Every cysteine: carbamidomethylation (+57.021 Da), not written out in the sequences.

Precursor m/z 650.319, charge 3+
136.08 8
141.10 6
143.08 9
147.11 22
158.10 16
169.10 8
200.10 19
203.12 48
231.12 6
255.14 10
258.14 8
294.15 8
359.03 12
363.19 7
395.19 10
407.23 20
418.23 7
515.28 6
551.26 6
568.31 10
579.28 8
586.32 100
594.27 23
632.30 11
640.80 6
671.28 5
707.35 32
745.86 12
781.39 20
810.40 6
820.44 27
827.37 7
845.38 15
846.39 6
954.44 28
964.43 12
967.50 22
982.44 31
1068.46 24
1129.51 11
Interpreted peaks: 147.11 is y1, 363.19 is y3, 594.27 is y6, 707.35 is y7, 820.44 is y8, 967.50 is y9, 745.86 is y14^2+, 143.08 is b2, 200.10 is b3, 845.38 is b9, 982.44 is b10, 1129.51 is b11, 258.14 is y2-18, 827.37 is b9-18, 964.43 is b10-18, 954.44 is a10, 671.28 is PDSSHF internal
Rank 1: AAGMKPDSSHFILGSSSEK
Reliability: near certain
Competing matches: -
Chemical formula: C83H133N23O29S; Explained intensity: 44%; Bonds covered: 10 of 18; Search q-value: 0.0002; Observed mass: 1947.935 Da

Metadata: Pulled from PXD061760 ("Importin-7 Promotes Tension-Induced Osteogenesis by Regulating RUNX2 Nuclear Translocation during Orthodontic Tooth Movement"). In terms of species, the sample is from Rattus norvegicus. Recorded for this sample: material: bone marrow mesenchymal stem cells (lysate); pull-down: anti-IPO7 antibody; extract: immunoprecipitate. The digesting enzyme was trypsin. Data were collected on Q Exactive. Fragment peaks have been charge-reduced to 1+ wherever their charge could be determined.